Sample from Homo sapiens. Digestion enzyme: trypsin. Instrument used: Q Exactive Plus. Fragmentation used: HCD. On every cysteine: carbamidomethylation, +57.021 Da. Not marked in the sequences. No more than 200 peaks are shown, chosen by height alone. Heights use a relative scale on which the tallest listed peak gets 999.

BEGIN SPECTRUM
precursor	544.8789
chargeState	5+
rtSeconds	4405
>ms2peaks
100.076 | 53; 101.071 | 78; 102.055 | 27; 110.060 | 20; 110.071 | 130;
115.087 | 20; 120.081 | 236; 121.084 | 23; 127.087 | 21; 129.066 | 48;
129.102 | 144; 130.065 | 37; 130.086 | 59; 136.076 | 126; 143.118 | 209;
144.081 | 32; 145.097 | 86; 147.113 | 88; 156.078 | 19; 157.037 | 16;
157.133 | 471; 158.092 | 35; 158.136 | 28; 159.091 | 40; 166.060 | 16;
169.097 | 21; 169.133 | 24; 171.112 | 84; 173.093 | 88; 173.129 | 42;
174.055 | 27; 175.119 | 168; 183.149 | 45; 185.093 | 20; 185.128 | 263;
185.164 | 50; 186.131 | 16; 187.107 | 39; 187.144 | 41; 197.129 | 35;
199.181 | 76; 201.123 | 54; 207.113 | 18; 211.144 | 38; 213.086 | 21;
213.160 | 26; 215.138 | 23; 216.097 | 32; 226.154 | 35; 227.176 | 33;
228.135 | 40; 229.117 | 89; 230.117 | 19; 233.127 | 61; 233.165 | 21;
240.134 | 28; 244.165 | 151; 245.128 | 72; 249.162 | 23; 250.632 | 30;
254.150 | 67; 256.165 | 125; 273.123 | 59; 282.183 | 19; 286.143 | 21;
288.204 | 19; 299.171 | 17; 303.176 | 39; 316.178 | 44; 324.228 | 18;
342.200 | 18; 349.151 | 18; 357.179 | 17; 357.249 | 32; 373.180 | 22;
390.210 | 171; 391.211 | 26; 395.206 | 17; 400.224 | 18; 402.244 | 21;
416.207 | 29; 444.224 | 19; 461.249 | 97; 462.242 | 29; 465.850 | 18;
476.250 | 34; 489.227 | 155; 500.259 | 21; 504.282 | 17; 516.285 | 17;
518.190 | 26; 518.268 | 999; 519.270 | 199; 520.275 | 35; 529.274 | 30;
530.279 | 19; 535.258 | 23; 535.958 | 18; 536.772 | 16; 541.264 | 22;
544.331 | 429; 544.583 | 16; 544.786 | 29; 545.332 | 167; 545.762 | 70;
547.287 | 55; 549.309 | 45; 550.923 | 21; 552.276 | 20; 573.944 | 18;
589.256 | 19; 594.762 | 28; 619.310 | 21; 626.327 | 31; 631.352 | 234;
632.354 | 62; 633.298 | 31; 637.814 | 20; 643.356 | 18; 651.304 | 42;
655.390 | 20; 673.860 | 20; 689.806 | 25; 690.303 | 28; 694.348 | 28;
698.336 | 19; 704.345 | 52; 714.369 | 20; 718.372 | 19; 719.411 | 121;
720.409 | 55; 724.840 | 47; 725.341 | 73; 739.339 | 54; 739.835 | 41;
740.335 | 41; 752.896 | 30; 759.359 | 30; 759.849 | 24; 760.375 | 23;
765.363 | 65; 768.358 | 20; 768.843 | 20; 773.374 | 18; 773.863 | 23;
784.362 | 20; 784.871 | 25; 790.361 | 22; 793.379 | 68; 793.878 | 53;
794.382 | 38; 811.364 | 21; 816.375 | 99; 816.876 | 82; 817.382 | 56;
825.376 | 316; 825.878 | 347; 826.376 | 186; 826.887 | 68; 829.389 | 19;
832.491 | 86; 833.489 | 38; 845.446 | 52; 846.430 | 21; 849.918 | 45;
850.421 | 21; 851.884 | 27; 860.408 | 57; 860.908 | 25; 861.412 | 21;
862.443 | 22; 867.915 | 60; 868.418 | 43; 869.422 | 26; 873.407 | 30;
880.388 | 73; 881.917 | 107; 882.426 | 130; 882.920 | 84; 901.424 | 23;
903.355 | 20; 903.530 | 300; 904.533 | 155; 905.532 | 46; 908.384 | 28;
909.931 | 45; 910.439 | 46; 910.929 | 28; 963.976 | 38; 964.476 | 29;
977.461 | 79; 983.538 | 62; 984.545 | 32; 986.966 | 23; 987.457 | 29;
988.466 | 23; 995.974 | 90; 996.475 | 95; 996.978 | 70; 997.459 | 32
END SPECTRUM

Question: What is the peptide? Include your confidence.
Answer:
- ATVTQM[+15.9949]EHHHLFSNILDVLGASQR, probability 99%

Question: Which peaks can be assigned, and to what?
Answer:
101.071  imm. Q
102.055  imm. E
110.071  imm. H
120.081  imm. F
121.084  imm. F 13C
129.066  internal-GA
143.118  internal-LG-CO
145.097  a2
158.092  y1-NH3
171.112  internal-LG
173.093  b2
173.129  internal-TV-CO
175.119  y1
185.164  internal-VL-CO
199.181  internal-IL-CO
201.123  internal-TV
213.160  internal-VL
216.097  internal-SQ
227.176  internal-IL
228.135  internal-NI
229.117  internal-LD
244.165  a3
250.632  y5-H2O++
254.150  b3-H2O
303.176  y2
316.178  y6++
342.200  internal-ILD
349.151  internal-FSN
373.180  y3-NH3
390.210  y3
391.211  y3 13C
444.224  y4-NH3
461.249  y4
500.259  y5-H2O
518.268  y5
519.270  y5 13C
520.275  y5 13C2
594.762  b10++
631.352  y6
632.354  y6 13C
651.304  b11++
724.840  b12++
725.341  b12++ 13C
759.849  b13-NH3++
768.358  b13++
816.375  b14-H2O++
816.876  b14-H2O++ 13C
817.382  b14-H2O++ 13C2
825.376  b14++
825.878  b14++ 13C
826.376  b14++ 13C2
845.446  y8
873.407  b15-NH3++
881.917  b15++
882.426  b15++ 13C
882.920  b15++ 13C2
986.966  b17-H2O++
987.457  b9-CH4SO
988.466  b9-CH4SO 13C
995.974  b17++
996.475  b17++ 13C
996.978  b17++ 13C2

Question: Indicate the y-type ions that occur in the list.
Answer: y1, y2, y3, y4, y5, y6 and y8.

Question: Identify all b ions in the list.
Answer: b2, b10, b11, b12, b13, b14, b15 and b17.

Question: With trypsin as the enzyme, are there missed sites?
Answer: No.